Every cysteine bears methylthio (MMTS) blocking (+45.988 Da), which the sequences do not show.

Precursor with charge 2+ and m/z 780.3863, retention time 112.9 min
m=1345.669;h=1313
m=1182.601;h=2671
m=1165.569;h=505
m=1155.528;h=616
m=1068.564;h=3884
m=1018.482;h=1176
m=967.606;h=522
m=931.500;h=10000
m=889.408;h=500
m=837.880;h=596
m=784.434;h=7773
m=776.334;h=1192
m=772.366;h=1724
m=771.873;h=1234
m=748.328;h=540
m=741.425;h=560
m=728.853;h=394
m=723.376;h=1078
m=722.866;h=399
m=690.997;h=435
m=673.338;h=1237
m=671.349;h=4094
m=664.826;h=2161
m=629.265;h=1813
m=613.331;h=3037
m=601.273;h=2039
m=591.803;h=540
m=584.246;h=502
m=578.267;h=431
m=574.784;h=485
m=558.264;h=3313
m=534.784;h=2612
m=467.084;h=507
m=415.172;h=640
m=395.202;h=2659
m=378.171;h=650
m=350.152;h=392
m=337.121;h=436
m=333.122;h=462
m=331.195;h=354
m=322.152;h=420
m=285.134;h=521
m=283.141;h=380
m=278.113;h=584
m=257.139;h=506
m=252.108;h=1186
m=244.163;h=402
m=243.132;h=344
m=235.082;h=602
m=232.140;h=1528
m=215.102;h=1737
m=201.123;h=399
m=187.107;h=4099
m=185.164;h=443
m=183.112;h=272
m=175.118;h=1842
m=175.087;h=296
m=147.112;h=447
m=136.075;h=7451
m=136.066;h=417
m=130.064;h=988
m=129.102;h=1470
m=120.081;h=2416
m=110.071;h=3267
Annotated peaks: 175.118 (y1 +R) | 232.140 (y2 +G) | 395.202 (y3 +Y) | 558.264 (y4 +Y) | 671.349 (y5 +L) | 784.434 (y6 +L) | 931.500 (y7 +F) | 1068.564 (y8 +H) | 534.784 (y8^2+) | 1182.601 (y9 +N) | 591.803 (y9^2+) | 1345.669 (y10 +Y) | 673.338 (y10^2+) | 722.866 (y11^2+ +V) | 215.102 (b2 +DV) | 378.171 (b3 +Y) | 629.265 (b5 +NH) | 776.334 (b6 +F) | 889.408 (b7 +L) | 1165.569 (b9 +LY) | 187.107 (a2) | 601.273 (a5) | 771.873 (prec-NH3^2+) | 252.108 (internal-NH) | 257.139 (internal-HF-CO) | 278.113 (internal-YN) | 285.134 (internal-HF) | 415.172 (internal-YNH) | 110.071 (Imm-H) | 120.081 (Imm-F) | 136.075 (Imm-Y)
Top hit: DVYNHFLLYYGR
Probability: 0.99
Competing matches: none
Formula: C75H102N18O19; Monoisotopic mass: 1558.7569 Da; Precursor mass error: +0.8 ppm; Share of listed intensity explained: 76%; Backbone bonds with an ion: 11 of 11; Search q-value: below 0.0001; Precursor neutral mass: 1558.758 Da

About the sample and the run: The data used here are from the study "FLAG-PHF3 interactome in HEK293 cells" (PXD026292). The sample was taken from Homo sapiens. The sample: strain: HEK293T; material: cells (anti-FLAG immunoprecipitate); time: 48 h after transfection; extract: glycine eluate, trypsin digest. Digestion protease: trypsin. Instrument = Q Exactive; fragmentation = HCD.